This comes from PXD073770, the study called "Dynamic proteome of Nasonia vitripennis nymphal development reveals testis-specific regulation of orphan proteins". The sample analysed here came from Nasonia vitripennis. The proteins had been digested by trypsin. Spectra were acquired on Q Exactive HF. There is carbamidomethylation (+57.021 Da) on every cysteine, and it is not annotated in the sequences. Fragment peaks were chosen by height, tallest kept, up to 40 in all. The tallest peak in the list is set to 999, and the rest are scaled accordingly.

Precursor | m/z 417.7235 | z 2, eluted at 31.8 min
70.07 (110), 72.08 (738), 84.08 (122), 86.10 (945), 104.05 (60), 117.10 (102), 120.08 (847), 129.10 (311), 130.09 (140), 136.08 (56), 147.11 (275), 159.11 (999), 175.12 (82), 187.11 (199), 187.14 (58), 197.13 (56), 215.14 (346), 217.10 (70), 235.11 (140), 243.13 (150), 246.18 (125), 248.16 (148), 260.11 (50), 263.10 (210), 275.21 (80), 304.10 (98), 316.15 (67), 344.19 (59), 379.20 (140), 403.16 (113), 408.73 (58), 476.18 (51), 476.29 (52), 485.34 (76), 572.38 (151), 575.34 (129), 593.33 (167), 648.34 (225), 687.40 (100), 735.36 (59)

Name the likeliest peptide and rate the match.
SVGDMVVK (0.95)

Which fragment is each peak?
147.11 [y1], 246.18 [y2], 476.29 [y4], 648.34 [y6], 187.11 [b2], 129.10 [y1-H2O], 130.09 [y1-NH3], 159.11 [a2], 304.10 [internal-GDM], 403.16 [internal-VGDM], 72.08 [imm. V], 84.08 [imm. K-NH3], 104.05 [imm. M]

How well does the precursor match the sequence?
theoretical_mz=417.7231; error=+0.9 ppm.

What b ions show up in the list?
b2.